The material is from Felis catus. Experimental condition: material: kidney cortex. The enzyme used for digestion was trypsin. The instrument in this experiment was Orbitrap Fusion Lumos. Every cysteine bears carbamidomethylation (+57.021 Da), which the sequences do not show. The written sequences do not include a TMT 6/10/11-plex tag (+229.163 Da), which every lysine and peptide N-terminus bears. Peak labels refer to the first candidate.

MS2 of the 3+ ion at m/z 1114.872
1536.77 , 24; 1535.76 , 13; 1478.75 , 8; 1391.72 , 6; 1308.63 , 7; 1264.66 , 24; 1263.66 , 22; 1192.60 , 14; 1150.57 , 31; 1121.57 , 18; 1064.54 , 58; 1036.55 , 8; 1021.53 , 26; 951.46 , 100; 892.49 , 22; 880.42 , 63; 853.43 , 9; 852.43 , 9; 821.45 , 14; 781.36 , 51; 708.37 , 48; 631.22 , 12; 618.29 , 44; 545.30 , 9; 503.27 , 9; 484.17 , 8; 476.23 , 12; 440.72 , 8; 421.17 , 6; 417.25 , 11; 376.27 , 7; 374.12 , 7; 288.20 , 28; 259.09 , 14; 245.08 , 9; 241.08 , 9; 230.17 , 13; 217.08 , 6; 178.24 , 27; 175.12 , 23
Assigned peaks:
- y1, 175.12
- y2, 288.20
- y3, 417.25
- y4, 545.30
- y5, 708.37
- y6, 821.45
- y7, 892.49
- y8, 1021.53
- y9, 1150.57
- y10, 1263.66
- y11, 1391.72
- y12, 1478.75
- y13, 1535.76
- b3, 503.27
- b4, 618.29
- b5, 781.36
- b6, 880.42
- b7, 951.46
- b8, 1064.54
- b9, 1121.57
- b10, 1192.60
- a6, 852.43
- a8, 1036.55
- int(DE-CO), 217.08
- int(EE-H2O), 241.08
- int(DE), 245.08
- int(EE), 259.09
- int(DEE), 374.12
- int(YQE), 421.17
- intact tag, 230.17
- a6 isotope, 853.43
- y10 isotope, 1264.66
- y13 isotope, 1536.77
Interpretation: TGDDYVAIGADEEELGSQIEEAIYQEIR, 99%
Modified residues: only the fixed ones | Matched intensity: 90% | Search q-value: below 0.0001